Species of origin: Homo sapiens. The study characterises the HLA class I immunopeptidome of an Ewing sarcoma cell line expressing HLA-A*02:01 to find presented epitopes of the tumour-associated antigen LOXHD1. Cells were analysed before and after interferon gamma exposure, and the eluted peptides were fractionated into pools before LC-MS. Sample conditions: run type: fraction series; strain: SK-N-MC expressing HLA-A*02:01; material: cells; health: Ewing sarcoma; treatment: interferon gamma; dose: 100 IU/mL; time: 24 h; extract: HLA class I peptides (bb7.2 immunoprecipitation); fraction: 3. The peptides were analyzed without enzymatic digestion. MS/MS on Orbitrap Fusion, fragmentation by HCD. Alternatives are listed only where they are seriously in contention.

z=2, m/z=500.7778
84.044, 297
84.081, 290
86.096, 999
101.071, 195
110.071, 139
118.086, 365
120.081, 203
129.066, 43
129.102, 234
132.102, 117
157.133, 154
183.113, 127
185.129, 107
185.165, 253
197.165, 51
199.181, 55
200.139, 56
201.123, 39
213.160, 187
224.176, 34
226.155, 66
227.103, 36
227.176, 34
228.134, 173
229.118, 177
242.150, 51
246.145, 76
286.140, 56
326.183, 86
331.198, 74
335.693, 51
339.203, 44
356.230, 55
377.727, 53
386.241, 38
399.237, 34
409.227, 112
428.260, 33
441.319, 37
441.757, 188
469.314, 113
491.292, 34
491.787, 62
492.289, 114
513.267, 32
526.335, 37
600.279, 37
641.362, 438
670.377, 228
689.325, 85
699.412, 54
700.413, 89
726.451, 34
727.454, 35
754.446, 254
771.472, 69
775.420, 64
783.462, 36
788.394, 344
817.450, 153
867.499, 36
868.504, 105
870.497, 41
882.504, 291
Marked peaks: immonium L/I (86.10) | immonium H (110.07) | immonium F (120.08) | y1 (132.10) | a2 (185.17) | b2 (213.16) | y3 (326.18) | y6 (689.33) | y7 (788.39)
Likeliest peptide: VIVDTFHGL (leaning)
Probable co-eluting peptide: KLNIGDLQV (2+), giving y1 (118.09) | y2 (246.15) | b3 (356.23) | b4 (469.31) | b5 (526.34) | b6 (641.36) | b7 (754.45) | b8 (882.50)